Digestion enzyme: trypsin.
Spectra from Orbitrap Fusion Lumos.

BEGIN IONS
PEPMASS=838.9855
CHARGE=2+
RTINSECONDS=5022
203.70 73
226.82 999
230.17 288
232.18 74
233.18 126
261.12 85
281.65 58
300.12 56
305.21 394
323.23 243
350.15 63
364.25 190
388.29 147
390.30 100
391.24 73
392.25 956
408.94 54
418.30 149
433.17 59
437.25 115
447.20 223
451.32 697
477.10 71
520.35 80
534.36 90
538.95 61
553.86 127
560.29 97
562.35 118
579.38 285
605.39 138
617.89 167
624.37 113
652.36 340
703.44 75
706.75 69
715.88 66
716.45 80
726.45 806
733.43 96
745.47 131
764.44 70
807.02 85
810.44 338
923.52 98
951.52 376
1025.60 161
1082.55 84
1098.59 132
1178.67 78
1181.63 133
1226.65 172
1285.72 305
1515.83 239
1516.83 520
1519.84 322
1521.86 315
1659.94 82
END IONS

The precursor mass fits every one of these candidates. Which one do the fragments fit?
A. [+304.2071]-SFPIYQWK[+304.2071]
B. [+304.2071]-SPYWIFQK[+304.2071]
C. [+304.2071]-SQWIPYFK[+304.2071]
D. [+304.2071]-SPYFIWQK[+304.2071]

The answer is B.

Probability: 0.95
Peak labels: 305.21 (whole tag); 364.25 (a(1)); 392.25 (b(1)); 447.20 (internal-PYW); 451.32 (y(1)); 560.29 (internal-PYWI); 562.35 (y(2)-17); 579.38 (y(2)); 624.37 (a(3)); 652.36 (b(3)); 726.45 (y(3)); 923.52 (a(5)); 951.52 (b(5)); 1025.60 (y(5)); 1098.59 (b(6)); 1226.65 (b(7)); 1285.72 (y(7))